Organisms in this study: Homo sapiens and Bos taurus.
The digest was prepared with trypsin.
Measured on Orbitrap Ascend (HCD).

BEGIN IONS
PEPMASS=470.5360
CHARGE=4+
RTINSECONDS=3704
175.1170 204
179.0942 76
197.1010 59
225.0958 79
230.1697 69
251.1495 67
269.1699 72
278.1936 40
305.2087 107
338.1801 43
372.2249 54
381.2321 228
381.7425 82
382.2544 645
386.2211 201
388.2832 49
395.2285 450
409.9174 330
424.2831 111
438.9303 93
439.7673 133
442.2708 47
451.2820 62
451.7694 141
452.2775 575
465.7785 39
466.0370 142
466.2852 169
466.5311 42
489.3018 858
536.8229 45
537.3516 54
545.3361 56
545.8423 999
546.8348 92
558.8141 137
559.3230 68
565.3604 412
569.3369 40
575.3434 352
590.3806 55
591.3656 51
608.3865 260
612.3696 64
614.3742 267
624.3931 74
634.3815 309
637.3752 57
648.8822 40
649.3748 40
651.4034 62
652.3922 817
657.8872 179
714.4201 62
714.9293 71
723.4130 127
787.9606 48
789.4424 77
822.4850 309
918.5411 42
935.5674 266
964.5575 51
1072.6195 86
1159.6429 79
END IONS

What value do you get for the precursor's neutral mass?
1878.115 Da. Working: subtract the proton mass 1.00728 from the m/z, then multiply by 4.

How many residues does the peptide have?
Residue count: 11.

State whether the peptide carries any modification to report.
Yes, it is modified: a TMTpro tag on the N-terminus and a TMTpro tag on K10.

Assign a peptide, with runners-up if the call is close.
(tmtpro)-FLSHLVDGVK(tmtpro)R (0.99)

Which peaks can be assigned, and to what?
* 175.1170 = y1
* 382.2544 = y4++
* 439.7673 = y5++
* 489.3018 = y6++
* 545.8423 = y7++
* 614.3742 = y8++
* 409.9174 = y8+++
* 657.8872 = y9++
* 438.9303 = y9+++
* 452.2775 = b1
* 565.3604 = b2
* 652.3922 = b3
* 789.4424 = b4
* 395.2285 = b4++
* 451.7694 = b5++
* 558.8141 = b7++
* 648.8822 = y9-H2O++
* 649.3748 = y9-NH3++
* 634.3815 = b3-H2O
* 386.2211 = b4-H2O++
* 424.2831 = a1
* 624.3931 = a3
* 466.0370 = parent-H2O++++
* 197.1010 = int(SH-CO)
* 225.0958 = int(SH)
* 251.1495 = int(HL)
* 338.1801 = int(LSH)
* 305.2087 = tag ion
* 466.2852 = parent-H2O++++ isotope

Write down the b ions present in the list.
b1, b2, b3, b4, b5 and b7.